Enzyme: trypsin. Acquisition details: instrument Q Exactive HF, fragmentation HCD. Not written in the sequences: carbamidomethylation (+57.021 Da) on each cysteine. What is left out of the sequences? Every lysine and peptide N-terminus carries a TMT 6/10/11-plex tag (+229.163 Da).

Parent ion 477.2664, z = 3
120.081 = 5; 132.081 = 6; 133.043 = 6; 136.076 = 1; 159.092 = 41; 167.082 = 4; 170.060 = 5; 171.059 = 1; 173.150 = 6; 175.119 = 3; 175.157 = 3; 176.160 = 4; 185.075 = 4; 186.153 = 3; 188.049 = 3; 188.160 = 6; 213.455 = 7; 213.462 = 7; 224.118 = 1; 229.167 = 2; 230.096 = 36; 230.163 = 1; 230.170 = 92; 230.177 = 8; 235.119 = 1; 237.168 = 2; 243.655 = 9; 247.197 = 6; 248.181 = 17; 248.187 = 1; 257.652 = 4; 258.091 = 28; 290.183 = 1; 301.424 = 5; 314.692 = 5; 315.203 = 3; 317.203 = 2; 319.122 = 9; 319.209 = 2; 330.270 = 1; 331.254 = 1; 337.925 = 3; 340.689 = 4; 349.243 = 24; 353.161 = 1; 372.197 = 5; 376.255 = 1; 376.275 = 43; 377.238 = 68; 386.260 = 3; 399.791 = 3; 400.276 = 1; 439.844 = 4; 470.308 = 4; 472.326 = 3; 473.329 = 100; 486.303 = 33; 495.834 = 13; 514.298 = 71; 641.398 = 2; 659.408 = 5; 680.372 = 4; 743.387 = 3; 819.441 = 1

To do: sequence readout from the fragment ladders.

The neutral mass calculated from the precursor m/z 477.2664 and charge 3+ is 1428.777 Da.

y series (read from the C-terminus; start 19.018, water plus a proton):
y1 376.275: +357.257 = K(+229.16)
y2 473.329: +97.054 = P
y3 659.408: +186.079 = W
y4 819.441: +160.033 = C(+57.02)
Last y ion to whole peptide (MH+): 610.34 = an unread stretch

b series from the N-terminal end, starting value H+ (1.007):
b1 377.238: +376.231 = F with the terminal +229.16
b2 514.298: +137.060 = H

b 514.298 plus y 819.441 differs from the neutral mass plus two protons by 97.05 = P

The spectrum matches FHPCWPK, whose calculated mass is 1428.774 Da.

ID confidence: 99%
Peaks accounted for: 120.08 -> imm. F; 133.04 -> imm. C(cam); 159.09 -> imm. W; 230.10 -> internal-PC-CO; 230.17 -> intact tag; 235.12 -> internal-HP; 237.17 -> y2++; 257.65 -> b2++; 258.09 -> internal-PC; 349.24 -> a1; 376.28 -> y1; 377.24 -> b1; 473.33 -> y2; 486.30 -> a2; 514.30 -> b2; 641.40 -> y3-H2O; 659.41 -> y3; 819.44 -> y4